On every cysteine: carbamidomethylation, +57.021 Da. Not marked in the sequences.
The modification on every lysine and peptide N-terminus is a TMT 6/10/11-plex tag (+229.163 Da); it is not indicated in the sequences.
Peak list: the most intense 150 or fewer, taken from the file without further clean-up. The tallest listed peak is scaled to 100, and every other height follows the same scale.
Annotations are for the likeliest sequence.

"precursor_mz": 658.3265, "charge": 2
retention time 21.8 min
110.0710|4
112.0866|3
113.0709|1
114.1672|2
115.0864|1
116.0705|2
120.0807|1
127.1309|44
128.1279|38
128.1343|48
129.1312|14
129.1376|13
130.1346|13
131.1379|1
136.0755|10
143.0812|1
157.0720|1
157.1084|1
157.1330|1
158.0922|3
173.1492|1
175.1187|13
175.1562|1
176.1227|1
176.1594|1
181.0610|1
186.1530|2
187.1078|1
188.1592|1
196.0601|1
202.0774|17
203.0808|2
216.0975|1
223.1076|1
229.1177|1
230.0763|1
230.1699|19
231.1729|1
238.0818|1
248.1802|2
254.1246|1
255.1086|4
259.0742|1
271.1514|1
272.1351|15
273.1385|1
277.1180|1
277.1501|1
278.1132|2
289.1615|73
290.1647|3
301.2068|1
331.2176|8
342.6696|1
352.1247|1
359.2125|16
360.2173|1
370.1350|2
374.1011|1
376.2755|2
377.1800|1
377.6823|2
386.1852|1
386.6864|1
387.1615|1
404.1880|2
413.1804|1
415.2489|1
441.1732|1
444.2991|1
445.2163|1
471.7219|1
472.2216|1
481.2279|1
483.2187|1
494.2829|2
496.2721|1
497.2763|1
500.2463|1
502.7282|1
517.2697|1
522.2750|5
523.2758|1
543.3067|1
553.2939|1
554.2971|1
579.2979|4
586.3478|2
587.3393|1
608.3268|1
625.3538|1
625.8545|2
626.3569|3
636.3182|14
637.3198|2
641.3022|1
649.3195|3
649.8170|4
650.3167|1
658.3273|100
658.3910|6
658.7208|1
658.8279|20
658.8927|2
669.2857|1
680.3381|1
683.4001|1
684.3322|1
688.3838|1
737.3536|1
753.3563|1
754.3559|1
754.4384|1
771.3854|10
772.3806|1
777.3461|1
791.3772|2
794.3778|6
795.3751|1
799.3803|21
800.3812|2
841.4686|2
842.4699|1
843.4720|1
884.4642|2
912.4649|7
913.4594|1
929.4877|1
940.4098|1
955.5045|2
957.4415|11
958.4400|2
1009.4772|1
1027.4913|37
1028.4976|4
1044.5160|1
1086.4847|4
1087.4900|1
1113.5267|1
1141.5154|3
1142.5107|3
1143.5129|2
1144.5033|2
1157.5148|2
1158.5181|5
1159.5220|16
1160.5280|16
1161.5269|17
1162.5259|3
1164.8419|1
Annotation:
| m/z | ion |
|---|---|
| 112.09 | imm R-NH3 |
| 127.13 | tag reporter |
| 128.13 | tag reporter |
| 128.13 | tag reporter |
| 129.13 | tag reporter |
| 129.14 | tag reporter |
| 130.13 | tag reporter |
| 131.14 | tag reporter |
| 136.08 | imm Y |
| 157.11 | y1-H2O |
| 158.09 | y1-NH3 |
| 175.12 | y1 |
| 176.12 | y1 M+1 |
| 229.12 | internal LN[Deamidated] |
| 230.08 | internal N[Deamidated]N |
| 230.17 | cleaved tag |
| 231.17 | cleaved tag M+1 |
| 271.15 | y2-H2O |
| 272.14 | y2-NH3 |
| 273.14 | y2-NH3 M+1 |
| 278.11 | internal YGG |
| 289.16 | y2 |
| 290.16 | y2 M+1 |
| 331.22 | a1 |
| 359.21 | b1 |
| 360.22 | b1 M+1 |
| 387.16 | y3-NH3 |
| 404.19 | y3 |
| 441.17 | internal YGGY |
| 494.28 | a2 |
| 500.25 | y4-NH3 |
| 517.27 | y4 |
| 522.28 | b2 |
| 523.28 | b2 M+1 |
| 579.30 | b3 |
| 608.33 | a4 |
| 636.32 | b4 |
| 637.32 | b4 M+1 |
| 649.32 | p-H2O 2+ |
| 649.82 | p-NH3 2+ |
| 650.32 | p-NH3 2+ M+1 |
| 658.33 | p 2+ |
| 658.83 | p 2+ M+1 |
| 680.34 | y5 |
| 737.35 | y6 |
| 771.39 | a5 |
| 777.35 | y7-NH3 |
| 794.38 | y7 |
| 795.38 | y7 M+1 |
| 799.38 | b5 |
| 800.38 | b5 M+1 |
| 884.46 | a6 |
| 912.46 | b6 |
| 940.41 | y8-NH3 |
| 957.44 | y8 |
| 958.44 | y8 M+1 |
| 1009.48 | b7-H2O |
| 1027.49 | b7 |
| 1028.50 | b7 M+1 |
Best match: EYGGYLN[Deamidated]NR, firm
PTMs: deamidation on N7; Mass error: -1.7 ppm; Explained intensity: 76%; Cleavages seen: 8 of 8

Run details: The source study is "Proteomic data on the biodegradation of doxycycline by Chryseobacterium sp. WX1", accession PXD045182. The biological material was derived from Chryseobacterium sp. P567. Sample details: strain: WX1; material: cells; time: 24 h; medium: doxycycline degradation medium. Digestion of the proteins employed trypsin. Measured on Orbitrap Exploris 480 (HCD).